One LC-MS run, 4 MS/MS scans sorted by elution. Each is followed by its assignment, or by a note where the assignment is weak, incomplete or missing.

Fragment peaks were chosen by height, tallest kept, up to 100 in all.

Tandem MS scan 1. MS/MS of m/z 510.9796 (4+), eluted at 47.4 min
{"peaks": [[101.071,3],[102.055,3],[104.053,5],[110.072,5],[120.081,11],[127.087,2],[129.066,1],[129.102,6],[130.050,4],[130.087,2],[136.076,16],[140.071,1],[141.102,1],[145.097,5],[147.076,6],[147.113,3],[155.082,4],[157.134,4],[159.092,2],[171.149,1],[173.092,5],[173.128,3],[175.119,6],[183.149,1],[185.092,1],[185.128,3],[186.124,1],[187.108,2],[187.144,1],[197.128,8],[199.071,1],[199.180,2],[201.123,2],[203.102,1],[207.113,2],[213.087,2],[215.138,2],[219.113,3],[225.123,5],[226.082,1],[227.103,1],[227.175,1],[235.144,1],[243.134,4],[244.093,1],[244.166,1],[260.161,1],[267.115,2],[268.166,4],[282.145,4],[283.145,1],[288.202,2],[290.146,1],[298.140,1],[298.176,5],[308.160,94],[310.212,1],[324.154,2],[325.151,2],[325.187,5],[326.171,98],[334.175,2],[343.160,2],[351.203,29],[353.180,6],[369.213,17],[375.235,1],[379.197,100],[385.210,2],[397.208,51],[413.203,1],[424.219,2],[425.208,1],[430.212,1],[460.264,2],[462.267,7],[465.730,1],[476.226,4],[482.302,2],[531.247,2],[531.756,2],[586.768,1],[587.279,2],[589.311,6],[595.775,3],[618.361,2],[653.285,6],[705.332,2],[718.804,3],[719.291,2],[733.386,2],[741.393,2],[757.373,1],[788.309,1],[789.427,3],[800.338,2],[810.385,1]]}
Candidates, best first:
1. QDVVYMDEMAHFDRER - 0.90
Molecular formula: C86H129N25O29S2
Precursor error: +3.1 ppm
Share of listed intensity explained: 13%
Residues the ladder does not order: Q1-D2, H11-D13, R14-E15
Annotated peaks:
mz,ion
101.071,a1
102.055,Imm-E
104.053,Imm-M
110.072,Imm-H
120.081,Imm-F
136.076,Imm-Y
175.119,y1
226.082,b2-H2O
244.093,b2
325.151,b3-H2O
343.160,b3
424.219,b4-H2O
425.208,b4-NH3
430.212,y6 2+
460.264,y3
465.730,y7 2+
531.247,y8 2+
586.768,y9-H2O 2+
587.279,b5-H2O
595.775,y9 2+
653.285,y10 2+
705.332,y5-NH3
718.804,y11 2+
800.338,y12 2+

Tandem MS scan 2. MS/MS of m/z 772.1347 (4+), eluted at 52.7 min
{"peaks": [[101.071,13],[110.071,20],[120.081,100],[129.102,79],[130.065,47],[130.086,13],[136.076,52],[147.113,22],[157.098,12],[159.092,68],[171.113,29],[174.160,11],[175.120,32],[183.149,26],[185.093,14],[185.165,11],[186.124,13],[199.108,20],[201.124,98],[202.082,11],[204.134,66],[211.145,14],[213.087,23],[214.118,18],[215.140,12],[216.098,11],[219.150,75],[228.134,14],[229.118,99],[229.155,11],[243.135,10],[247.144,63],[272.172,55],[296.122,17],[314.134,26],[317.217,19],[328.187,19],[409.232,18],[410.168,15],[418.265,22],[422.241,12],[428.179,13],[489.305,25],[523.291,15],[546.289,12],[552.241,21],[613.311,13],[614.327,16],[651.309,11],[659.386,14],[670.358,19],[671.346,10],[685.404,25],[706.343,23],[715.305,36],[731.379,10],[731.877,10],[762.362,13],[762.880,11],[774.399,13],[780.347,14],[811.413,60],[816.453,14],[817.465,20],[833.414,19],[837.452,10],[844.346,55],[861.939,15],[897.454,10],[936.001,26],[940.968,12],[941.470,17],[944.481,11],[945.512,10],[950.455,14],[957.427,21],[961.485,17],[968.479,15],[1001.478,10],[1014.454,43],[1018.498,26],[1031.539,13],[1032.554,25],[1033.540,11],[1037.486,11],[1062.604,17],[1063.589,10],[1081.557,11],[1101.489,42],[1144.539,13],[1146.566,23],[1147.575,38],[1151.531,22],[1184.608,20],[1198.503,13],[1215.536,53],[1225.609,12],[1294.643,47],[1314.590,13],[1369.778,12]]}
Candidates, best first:
1. TPPAGVFYQGWSATPIAN[Deamidated]GSLGHDIHHPR selected as M+1 - 0.90
Molecular formula: C140H202N40O40
Share of listed intensity explained: 32%
Residues the ladder does not order: T1-P2, P3-V6, A17-N18, G19-S20, G22-H23
Annotated peaks:
mz,ion
101.071,Imm-Q
110.071,Imm-H
120.081,Imm-F
136.076,Imm-Y
159.092,Imm-W
171.113,a2
175.120,y1
199.108,b2
228.134,AGV internal
272.172,y2
409.232,y3
422.241,PPAGV internal
523.291,b6
546.289,y4
613.311,y11 2+
659.386,y5
670.358,b7
706.343,y13 2+
762.880,y14 2+
774.399,y6
811.413,y15 2+
833.414,b8
861.939,y16 2+
897.454,y17 2+
940.968,y18 2+
941.470,y18 2+ isotope
950.455,y8-H2O
961.485,b9
968.479,y8
1001.478,b10-NH3
1018.498,b10
1081.557,y9
1225.609,y11

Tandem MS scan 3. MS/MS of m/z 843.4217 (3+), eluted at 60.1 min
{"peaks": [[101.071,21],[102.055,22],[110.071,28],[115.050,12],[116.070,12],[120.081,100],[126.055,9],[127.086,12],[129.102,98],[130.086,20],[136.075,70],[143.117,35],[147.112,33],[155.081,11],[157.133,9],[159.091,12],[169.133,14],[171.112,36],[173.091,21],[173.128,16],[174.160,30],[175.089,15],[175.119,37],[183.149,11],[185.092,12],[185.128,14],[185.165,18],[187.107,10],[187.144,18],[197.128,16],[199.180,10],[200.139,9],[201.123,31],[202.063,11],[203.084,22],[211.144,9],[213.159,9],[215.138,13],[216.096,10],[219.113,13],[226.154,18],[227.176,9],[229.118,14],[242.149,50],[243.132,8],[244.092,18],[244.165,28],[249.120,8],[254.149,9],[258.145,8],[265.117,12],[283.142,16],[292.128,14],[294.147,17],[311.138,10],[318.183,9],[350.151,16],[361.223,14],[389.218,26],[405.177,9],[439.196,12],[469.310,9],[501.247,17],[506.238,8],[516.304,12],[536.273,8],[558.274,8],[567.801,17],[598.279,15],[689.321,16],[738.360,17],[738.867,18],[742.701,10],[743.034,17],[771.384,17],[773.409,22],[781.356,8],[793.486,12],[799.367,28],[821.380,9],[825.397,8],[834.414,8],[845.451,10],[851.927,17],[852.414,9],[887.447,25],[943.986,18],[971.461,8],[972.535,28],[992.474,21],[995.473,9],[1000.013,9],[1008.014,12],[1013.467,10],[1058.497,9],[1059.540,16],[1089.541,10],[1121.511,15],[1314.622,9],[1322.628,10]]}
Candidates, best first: unknown

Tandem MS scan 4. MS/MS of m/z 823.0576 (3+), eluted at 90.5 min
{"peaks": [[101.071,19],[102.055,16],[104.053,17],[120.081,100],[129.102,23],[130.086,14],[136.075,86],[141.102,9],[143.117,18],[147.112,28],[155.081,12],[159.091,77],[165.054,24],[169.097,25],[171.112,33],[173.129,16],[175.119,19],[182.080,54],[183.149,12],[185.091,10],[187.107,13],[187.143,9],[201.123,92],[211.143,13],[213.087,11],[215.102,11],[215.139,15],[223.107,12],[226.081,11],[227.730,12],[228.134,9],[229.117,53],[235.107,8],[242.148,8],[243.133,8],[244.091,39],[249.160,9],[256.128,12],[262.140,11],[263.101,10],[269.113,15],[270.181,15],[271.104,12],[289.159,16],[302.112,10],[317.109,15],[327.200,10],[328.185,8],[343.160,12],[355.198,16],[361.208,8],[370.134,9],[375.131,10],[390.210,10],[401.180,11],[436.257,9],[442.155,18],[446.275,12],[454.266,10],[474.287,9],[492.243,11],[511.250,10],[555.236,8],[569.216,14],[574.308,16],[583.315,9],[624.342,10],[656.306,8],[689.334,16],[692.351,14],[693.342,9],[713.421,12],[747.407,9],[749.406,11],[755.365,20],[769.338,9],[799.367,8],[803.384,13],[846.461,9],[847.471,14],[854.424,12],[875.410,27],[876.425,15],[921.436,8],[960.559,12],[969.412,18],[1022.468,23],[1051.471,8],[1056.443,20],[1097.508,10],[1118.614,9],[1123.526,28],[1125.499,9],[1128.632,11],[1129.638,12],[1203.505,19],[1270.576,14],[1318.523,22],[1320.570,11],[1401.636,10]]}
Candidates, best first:
1. VDWPSAVVEGGSSGSGLLTVAGDGSY - 0.90
Molecular formula: C107H163N27O40
Precursor error: -1.7 ppm
Share of listed intensity explained: 20%
Residues the ladder does not order: V1-D2, P4-A6, E9-G11, S12-L18, T19-V20, A21-G24
Annotated peaks:
mz,ion
102.055,Imm-E
136.075,Imm-Y
159.091,Imm-W
182.080,y1
187.107,a2
215.102,b2
269.113,y2
401.180,b3
569.216,y6
656.306,b6
755.365,b7
769.338,y8
854.424,b8
1097.508,b11

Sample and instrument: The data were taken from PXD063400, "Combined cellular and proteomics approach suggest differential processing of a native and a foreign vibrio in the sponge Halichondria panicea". The study compares how cells of the sponge Halichondria panicea respond to a native Vibrio isolate (Hal 281, from the sponge) and a foreign Vibrio isolate (NJ 1, from Nematostella vectensis). Whole sponges were incubated with either isolate or without added bacteria (seawater control) for 30 or 60 min, with 4 individuals per group. Dissociated sponge cell fractions were then analysed by label-free proteomics. Experimental condition: organism: Halichondria panicea; material: dissociated sponge cells. Digestion was done with trypsin. Mass spectrometer Q Exactive Plus, fragmentation HCD.